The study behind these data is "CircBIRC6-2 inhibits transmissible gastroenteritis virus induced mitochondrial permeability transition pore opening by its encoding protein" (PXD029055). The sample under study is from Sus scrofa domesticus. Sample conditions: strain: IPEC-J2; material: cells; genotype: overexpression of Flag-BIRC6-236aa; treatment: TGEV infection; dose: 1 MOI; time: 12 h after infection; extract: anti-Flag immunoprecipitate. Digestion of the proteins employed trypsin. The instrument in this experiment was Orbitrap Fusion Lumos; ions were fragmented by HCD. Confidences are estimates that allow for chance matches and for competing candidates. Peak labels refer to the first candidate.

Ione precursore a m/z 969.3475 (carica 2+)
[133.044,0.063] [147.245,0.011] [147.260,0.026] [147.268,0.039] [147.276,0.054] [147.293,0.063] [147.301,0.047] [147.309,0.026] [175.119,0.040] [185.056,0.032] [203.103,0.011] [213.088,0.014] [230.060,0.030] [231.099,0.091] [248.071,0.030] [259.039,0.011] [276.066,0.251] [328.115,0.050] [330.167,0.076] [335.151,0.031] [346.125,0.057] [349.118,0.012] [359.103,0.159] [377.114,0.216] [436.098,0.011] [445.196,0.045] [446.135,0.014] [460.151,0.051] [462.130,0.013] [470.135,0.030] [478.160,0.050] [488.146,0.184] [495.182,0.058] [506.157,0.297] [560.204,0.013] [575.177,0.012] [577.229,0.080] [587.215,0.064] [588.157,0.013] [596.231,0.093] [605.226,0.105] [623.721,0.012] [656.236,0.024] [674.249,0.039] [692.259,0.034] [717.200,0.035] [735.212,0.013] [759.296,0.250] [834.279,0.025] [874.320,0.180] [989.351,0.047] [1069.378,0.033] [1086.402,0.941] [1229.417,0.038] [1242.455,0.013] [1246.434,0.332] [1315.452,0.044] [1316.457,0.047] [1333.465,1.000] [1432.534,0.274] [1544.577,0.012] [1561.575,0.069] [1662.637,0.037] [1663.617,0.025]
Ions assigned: 175.119 is y1 +R, 335.151 is y2 +C(+57.02), 495.182 is y3 +C(+57.02), 596.231 is y4 +T, 759.296 is y5 +Y, 874.320 is y6 +D, 989.351 is y7 +D, 1086.402 is y8 +P, 1246.434 is y9 +C(+57.02), 623.721 is y9 2+, 1333.465 is y10 +S, 1432.534 is y11 +V, 1561.575 is y12 +E, 1662.637 is y13 +T, 276.066 is b2 +C(+57.02)D, 377.114 is b3 +T, 506.157 is b4 +E, 605.226 is b5 +V, 692.259 is b6 +S, 478.160 is y3-NH3, 1069.378 is y8-NH3, 1229.417 is y9-NH3, 1315.452 is y10-H2O, 359.103 is b3-H2O, 488.146 is b4-H2O, 587.215 is b5-H2O, 674.249 is b6-H2O, 834.279 is b7-H2O, 133.044 is a1, 248.071 is a2, 349.118 is a3, 577.229 is a5, 203.103 is TE-CO internal, 213.088 is PD internal, 231.099 is TE internal, 328.115 is PDD internal, 330.167 is TEV internal, 346.125 is DTE internal, 445.196 is DTEV internal, 460.151 is SC(+57.02)PD internal, 1316.457 is y10-H2O 13C
ID: C(+57.02)DTEVSC(+57.02)PDDYTC(+57.02)C(+57.02)R [99%]
PTMs: carbamidomethylation on C1, carbamidomethylation on C7, carbamidomethylation on C13 and carbamidomethylation on C14
Formula: C73H112N22O32S4
Precursor error: +5.6 ppm
Bonds covered: 13 of 14